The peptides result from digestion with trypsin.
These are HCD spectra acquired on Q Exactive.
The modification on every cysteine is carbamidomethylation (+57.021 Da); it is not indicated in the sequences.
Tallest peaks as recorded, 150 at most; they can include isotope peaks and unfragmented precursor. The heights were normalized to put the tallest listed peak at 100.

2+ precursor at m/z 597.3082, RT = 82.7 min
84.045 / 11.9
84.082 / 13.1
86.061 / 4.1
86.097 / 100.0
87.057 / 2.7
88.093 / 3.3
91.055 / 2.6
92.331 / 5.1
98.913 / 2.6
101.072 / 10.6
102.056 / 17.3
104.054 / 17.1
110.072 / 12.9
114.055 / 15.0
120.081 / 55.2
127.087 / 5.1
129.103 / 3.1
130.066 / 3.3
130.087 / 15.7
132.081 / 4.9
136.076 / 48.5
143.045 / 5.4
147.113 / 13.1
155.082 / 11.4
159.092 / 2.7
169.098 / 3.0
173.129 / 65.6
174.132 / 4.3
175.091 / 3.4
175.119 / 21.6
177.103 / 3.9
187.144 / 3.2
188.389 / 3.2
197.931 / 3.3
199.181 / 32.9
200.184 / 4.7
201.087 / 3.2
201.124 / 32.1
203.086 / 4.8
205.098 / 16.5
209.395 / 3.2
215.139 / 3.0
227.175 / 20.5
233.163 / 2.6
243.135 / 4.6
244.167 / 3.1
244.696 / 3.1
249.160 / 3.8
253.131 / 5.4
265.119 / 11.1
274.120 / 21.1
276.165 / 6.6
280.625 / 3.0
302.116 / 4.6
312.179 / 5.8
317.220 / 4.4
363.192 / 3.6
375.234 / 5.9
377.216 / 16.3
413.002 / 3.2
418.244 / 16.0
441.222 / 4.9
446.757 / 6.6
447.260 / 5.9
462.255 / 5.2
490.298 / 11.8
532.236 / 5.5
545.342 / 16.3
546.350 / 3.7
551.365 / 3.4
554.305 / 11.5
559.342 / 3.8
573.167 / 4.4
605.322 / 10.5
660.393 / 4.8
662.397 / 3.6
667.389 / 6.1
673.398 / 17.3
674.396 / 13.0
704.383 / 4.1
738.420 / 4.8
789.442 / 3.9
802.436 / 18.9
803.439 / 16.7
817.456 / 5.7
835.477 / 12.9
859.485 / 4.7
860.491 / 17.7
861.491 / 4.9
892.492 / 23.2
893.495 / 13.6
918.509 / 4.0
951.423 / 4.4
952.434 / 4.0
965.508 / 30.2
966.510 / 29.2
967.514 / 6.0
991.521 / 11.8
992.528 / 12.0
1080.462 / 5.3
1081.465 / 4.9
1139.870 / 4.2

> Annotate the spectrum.
175.119 [y1 +R], 312.179 [y2 +H], 441.222 [y3 +E], 554.305 [y4 +L], 667.389 [y5 +L], 738.420 [y6 +A], 835.477 [y7 +P], 418.244 [y7(2+)], 892.492 [y8 +G], 446.757 [y8(2+)], 302.116 [b2 +DW], 817.456 [y7-H2O], 274.120 [a2], 84.045 [imm. E-H2O], 86.097 [imm. L/I], 102.056 [imm. E], 110.072 [imm. H], 159.092 [imm. W], 447.260 [y8(2+) 13C], 893.495 [y8 13C]

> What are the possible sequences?
DWGPALLEHR
Confidence: 99%
Alternative assignments: none
Probably co-isolated: SLMAQTLEAVK [z=2] - 147.113 [y1], 201.124 [b2], 317.220 [y3], 559.342 [y5], 660.393 [y6], 859.485 [y8]